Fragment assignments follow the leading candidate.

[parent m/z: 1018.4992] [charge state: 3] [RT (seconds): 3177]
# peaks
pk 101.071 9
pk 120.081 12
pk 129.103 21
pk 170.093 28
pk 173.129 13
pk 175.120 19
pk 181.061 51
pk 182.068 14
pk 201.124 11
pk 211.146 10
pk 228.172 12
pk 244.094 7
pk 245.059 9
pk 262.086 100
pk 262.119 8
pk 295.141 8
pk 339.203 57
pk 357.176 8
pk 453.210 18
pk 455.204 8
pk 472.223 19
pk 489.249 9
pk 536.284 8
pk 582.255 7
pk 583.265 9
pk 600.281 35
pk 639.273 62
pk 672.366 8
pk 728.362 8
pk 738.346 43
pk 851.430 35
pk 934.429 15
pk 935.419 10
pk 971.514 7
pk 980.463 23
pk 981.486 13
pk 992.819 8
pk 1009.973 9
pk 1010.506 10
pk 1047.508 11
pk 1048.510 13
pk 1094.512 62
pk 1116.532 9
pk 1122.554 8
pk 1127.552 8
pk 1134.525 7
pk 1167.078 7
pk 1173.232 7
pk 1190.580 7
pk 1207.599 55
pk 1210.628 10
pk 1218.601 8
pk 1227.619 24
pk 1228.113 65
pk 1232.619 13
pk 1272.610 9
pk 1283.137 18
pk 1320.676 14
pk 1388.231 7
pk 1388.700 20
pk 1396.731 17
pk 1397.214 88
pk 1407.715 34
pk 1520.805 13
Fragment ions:
y1+ +R 175.120
y3+ +YD 453.210
y4+ +E 582.255
y5+ +G 639.273
y6+ +V 738.346
y7+ +L 851.430
y8+ +E 980.463
y9+ +N 1094.512
y10+ +L 1207.599
y11+ +I 1320.676
y12+ +S 1407.715
y13+ +I 1520.805
y21++ 1227.619
b2+ +NM[Oxidation] 262.086
b4+ +PL 472.223
b5+ +Q 600.281
y10-NH3+ 1190.580
y21-H2O++ 1218.601
y22-NH3++ 1283.137
b2-NH3+ 245.059
b3-CH4SO+ 295.141
b4-NH3+ 455.204
b5-CH4SO+ 536.284
b5-NH3+ 583.265
b22-NH3++ 1228.113
int(IS-CO) 173.129
int(IS) 201.124
int(PL) 211.146
int(NE) 244.094
int(PLQ) 339.203
int(LNE) 357.176
imm. Q 101.071
Rank 1: NM[Oxidation]PLQPDYEKSDVISILNELVGEYDR
Estimated probability: 99%
Mods: oxidation on M2
Elemental formula: C133H209N33O47S
Matched intensity: 63%
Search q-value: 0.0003
From protein: CDC48 cell division cycle protein family member (MMP0176, Q6M0U2)
Organism: Methanococcus maripaludis
Measured neutral mass: 3052.476 Da
Order not fixed by the main ion series: N1-M2, P3-L4, P6-V13, Y24-D25

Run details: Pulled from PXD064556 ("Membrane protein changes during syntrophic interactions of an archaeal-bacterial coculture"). The study covers Nitratidesulfovibrio vulgaris str. Hildenborough and Methanococcus maripaludis S2. The protease used was trypsin. Instrument: Orbitrap Exploris 480; fragmentation: HCD.